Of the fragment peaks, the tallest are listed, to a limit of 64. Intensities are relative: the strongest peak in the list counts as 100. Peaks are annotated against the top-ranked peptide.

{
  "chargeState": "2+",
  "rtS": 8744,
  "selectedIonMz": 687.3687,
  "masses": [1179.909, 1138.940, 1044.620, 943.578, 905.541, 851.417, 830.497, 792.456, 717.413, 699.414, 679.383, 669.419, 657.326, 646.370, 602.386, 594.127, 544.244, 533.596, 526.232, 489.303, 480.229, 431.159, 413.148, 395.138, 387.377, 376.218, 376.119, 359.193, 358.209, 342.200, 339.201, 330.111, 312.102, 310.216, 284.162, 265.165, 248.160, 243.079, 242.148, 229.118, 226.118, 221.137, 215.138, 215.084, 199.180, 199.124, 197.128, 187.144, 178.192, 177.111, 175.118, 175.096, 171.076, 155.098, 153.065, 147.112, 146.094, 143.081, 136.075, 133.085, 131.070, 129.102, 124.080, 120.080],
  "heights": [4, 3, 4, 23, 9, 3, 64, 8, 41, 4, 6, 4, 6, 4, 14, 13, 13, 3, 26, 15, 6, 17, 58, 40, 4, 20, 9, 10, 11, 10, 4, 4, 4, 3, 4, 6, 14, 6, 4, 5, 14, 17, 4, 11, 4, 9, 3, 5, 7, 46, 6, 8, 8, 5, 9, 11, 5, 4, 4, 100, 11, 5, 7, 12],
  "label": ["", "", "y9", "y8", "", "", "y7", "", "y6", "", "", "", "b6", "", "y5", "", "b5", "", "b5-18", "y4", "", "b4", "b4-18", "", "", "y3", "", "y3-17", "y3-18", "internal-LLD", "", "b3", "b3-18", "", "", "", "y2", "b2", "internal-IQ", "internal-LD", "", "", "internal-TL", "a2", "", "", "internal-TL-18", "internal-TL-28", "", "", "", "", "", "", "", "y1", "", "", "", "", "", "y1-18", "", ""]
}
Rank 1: C(pyrocam)VSTLLDLIQTK, 0.75
Observed mass: 1372.723 Da

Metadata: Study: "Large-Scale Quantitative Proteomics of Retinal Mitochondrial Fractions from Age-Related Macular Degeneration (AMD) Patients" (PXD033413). Material from Homo sapiens was analysed. Recorded for this sample: material: retinal pigment epithelium, organelle-enriched fraction; clinical group: no AMD (Minnesota Grading System stage 1). The peptides come from proteins digested with trypsin. MS instrument: Orbitrap Fusion Lumos.